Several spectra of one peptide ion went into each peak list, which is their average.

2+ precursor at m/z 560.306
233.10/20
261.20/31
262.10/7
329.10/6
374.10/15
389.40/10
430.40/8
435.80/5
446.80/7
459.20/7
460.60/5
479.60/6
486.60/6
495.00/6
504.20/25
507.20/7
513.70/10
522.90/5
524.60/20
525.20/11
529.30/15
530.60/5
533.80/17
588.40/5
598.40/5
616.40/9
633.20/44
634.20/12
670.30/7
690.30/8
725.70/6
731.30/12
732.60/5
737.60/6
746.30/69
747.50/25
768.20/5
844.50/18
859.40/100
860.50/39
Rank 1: IFILEDNQK
Posterior probability: 99%
PTMs: none | Elemental formula: C51H82N12O16 | Backbone bonds with an ion: 5 of 8 | Organism: Schizosaccharomyces pombe
Fragment assignments:
233.10 a2
261.20 b2
374.10 b3
389.40 y3
430.40 y7^2
459.20 a4
504.20 y4
588.40 a5
598.40 b5-H2O
616.40 b5
633.20 y5
634.20 y5+i
731.30 b6
746.30 y6
859.40 y7
860.50 y7+i

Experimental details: The sample material stems from Schizosaccharomyces pombe. Fragmentation was carried out by CID. Fragment masses are of low resolution, good to about 0.5 m/z.